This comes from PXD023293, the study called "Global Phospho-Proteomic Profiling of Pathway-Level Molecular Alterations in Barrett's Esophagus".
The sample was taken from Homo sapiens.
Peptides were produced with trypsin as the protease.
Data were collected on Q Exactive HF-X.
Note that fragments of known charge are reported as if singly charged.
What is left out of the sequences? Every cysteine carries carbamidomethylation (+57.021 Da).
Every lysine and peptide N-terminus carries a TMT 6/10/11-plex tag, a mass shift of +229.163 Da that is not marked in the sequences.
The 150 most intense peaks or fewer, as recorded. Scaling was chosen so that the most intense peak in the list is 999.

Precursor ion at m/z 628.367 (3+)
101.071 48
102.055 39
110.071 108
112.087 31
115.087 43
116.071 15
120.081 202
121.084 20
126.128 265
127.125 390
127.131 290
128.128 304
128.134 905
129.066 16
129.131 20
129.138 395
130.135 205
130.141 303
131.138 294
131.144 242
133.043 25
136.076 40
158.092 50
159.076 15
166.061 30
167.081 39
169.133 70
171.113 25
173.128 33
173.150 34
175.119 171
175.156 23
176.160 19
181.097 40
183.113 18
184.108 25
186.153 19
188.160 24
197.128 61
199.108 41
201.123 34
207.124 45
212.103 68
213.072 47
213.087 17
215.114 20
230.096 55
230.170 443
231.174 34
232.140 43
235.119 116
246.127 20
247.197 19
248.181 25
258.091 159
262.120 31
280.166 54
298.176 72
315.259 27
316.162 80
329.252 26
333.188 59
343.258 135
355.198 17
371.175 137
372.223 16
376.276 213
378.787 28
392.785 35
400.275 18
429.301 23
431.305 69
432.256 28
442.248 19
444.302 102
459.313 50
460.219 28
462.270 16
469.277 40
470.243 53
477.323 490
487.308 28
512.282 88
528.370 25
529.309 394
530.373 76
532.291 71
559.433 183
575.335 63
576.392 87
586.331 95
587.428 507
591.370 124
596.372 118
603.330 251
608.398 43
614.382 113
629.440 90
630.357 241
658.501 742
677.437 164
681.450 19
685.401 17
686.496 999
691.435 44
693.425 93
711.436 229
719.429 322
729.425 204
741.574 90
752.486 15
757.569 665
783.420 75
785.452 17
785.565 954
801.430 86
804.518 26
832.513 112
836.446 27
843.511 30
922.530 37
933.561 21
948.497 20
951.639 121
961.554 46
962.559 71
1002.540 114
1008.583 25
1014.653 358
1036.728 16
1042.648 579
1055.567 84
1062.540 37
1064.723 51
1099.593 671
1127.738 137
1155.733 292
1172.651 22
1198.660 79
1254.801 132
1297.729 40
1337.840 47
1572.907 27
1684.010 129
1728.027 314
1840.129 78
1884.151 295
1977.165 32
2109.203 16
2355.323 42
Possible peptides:
- LTFQLEPNPHTK - 99%
Modifications: only the fixed ones | Chemical formula: C81[13C]8H141N19[15N]2O23 | Cleavages seen: 10 of 11 | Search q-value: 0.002 | Protein match: Receptor tyrosine-protein kinase erbB-3 (ERBB3, P21860) | Residues: 268-279 | Organism: Homo sapiens | Measured neutral mass: 1882.079 Da | Order not shown by the fragments: P7-N8
What each peak is:
376.276  y1 +K
477.323  y2 +T
614.382  y3 +H
711.436  y4 +P
922.530  y6 +PN
343.258  b1 +L
444.302  b2 +T
591.370  b3 +F
719.429  b4 +Q
832.513  b5 +L
961.554  b6 +E
1172.651  b8 +PN
459.313  y2-H2O
596.372  y3-H2O
693.425  y4-H2O
315.259  a1
691.435  a4
804.518  a5
933.561  a6
101.071  Imm-Q
102.055  Imm-E
110.071  Imm-H
120.081  Imm-F
230.170  whole tag
126.128  reporter ion
127.125  reporter ion
127.131  reporter ion
128.128  reporter ion
128.134  reporter ion
129.131  reporter ion
129.138  reporter ion
130.135  reporter ion
130.141  reporter ion
131.138  reporter ion
131.144  reporter ion
121.084  Imm-F iso1
231.174  whole tag iso1